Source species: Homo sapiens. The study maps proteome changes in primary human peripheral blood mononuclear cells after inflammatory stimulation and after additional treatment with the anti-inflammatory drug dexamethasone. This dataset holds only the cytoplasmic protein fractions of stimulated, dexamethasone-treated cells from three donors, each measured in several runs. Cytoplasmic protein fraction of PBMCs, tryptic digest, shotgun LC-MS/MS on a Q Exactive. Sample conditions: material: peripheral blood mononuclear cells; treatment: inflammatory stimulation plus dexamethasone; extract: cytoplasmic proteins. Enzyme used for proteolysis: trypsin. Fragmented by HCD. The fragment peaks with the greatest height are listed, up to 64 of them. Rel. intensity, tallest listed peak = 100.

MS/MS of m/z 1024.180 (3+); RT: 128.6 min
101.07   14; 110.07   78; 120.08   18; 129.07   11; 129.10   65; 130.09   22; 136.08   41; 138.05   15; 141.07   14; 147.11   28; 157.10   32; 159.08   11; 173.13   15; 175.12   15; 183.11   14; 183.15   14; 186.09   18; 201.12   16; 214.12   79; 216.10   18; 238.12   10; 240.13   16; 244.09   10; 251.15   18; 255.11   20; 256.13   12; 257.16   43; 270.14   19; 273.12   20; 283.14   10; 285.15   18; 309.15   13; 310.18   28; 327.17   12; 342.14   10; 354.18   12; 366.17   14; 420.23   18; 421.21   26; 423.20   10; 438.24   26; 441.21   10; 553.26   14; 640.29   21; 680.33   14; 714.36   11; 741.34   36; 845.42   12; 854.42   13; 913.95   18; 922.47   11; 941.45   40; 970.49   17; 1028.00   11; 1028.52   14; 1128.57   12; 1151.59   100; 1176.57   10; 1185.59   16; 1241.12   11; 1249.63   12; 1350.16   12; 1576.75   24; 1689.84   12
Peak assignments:
  101.07 imm Q
  110.07 imm H
  129.07 internal GA
  129.10 a2
  130.09 y1-NH3
  136.08 imm Y
  141.07 internal AS-H2O
  147.11 y1
  157.10 b2
  159.08 internal AS
  173.13 internal SL-CO
  183.11 internal SL-H2O
  186.09 internal GGA
  201.12 internal SL
  214.12 b3
  216.10 internal NT
  244.09 internal EN
  251.15 internal LH
  257.16 a4
  273.12 internal GGAS
  285.15 b4
  310.18 y2
  354.18 b5-H2O
  366.17 internal DLH
  421.21 y3-NH3
  438.24 y3
  441.21 b6-H2O
  553.26 y4
  640.29 y5
  741.34 y6
  845.42 y15++
  854.42 y7
  913.95 y16++
  941.45 y8
  970.49 y17++
  1028.00 y18++
  1151.59 y10
  1176.57 y21-NH3++
  1576.75 y14
  1689.84 y15
Best hit: VGGASSLENTVDLHISNSHPLSLTSDQYK isolated at M+1 (likely); else VGGASSLEN[+0.9840]TVDLHISNSHPLSLTSDQYK (long shot)
Neutral mass: 3069.518 Da (M+1 peak)